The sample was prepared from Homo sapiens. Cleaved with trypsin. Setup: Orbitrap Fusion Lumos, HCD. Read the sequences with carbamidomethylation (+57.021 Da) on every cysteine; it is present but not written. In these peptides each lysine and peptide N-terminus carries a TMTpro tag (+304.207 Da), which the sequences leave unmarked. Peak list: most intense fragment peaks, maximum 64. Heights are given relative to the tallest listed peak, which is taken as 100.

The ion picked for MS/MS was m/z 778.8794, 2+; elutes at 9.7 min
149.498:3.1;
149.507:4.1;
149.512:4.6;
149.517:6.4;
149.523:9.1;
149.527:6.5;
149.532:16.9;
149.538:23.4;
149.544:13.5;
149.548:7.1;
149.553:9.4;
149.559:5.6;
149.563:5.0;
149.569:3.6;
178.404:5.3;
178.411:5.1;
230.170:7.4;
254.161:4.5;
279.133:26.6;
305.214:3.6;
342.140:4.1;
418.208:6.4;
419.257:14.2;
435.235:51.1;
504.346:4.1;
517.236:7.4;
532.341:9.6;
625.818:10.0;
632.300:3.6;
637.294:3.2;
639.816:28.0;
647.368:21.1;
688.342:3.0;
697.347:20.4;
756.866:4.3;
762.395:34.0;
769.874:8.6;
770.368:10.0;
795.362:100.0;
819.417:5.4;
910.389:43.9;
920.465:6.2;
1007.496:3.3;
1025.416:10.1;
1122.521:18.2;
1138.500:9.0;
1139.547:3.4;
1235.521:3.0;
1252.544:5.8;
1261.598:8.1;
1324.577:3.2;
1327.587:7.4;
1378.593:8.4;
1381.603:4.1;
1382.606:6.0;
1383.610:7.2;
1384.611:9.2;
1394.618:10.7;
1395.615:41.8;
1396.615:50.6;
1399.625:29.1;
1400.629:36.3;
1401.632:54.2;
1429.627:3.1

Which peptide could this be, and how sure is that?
{"NIDDGTSDRPY": "99%"}

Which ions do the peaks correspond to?
y2 at 279.133, y3 at 435.235, y5 at 637.294, y7 at 795.362, y8 at 910.389, y9 at 1025.416, y10 at 1138.500, b1 at 419.257, b2 at 532.341, b3 at 647.368, b4 at 762.395, b5 at 819.417, b6 at 920.465, b7 at 1007.496, b8 at 1122.521, b9++ at 639.816, b10++ at 688.342, y3-NH3 at 418.208, b9-NH3 at 1261.598, a2 at 504.346, prec-H2O++ at 769.874, prec-NH3++ at 770.368, int. RP at 254.161, whole tag at 305.214